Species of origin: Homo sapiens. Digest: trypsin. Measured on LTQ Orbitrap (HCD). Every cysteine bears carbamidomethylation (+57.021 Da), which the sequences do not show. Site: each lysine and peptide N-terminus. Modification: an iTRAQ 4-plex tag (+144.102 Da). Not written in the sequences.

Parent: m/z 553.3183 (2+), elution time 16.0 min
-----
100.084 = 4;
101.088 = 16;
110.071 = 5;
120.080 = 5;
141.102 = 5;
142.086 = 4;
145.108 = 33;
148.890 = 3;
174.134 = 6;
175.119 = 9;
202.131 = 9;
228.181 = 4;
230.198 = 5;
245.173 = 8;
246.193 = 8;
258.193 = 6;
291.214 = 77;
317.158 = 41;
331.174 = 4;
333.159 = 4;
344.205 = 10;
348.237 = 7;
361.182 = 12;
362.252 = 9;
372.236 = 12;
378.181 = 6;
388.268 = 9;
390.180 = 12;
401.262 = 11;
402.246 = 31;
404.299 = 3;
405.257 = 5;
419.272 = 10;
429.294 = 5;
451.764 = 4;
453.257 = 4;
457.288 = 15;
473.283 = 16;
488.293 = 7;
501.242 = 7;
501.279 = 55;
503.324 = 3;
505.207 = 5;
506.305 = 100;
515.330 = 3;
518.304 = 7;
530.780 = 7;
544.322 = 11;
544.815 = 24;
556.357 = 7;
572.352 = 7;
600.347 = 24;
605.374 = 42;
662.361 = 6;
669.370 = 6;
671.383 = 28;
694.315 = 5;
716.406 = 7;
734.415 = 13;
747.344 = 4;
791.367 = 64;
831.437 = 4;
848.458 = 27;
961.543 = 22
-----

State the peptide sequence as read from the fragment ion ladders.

The precursor's neutral mass is 1104.622 Da, given m/z 553.3183 and charge 2+.

With water plus a proton (19.018) as the starting point, the y ladder from the C-terminus reads:
y1 291.214: +272.196 = K(+144.10)
y2 419.272: +128.058 = Q
y3 506.305: +87.033 = S
y4 605.374: +99.069 = V
y5 734.415: +129.041 = E
y6 848.458: +114.043 = N
From the final y ion to the whole peptide (MH+): 257.17 = L/I with the terminal +144.10

From a start of one proton (1.007), the b ions read from the N-terminal end:
b1 258.193: +257.186 = L/I with the terminal +144.10
b2 372.236: +114.043 = N
b3 501.279: +129.043 = E
b4 600.347: +99.068 = V
Delta (MH+ - H2O - last b): 487.27 = a stretch that the mass alone does not identify

Matched to LNEVSQK, 1104.638 Da calc. The ladders do not distinguish L from I.

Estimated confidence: 90%
Fragment matches:
506.305: y3+
291.214: y1+
501.279: b3+
605.374: y4+
145.108: intact tag
402.246: y2-NH3+
848.458: y6+
600.347: b4+
544.815: p-NH3++
473.283: a3+
734.415: y5+
372.236: b2+
401.262: y2-H2O+
544.322: p-H2O++
419.272: y2+
716.406: y5-H2O+
488.293: y3-H2O+
572.352: a4+
669.370: b5-H2O+
258.193: b1+
230.198: a1+
831.437: y6-NH3+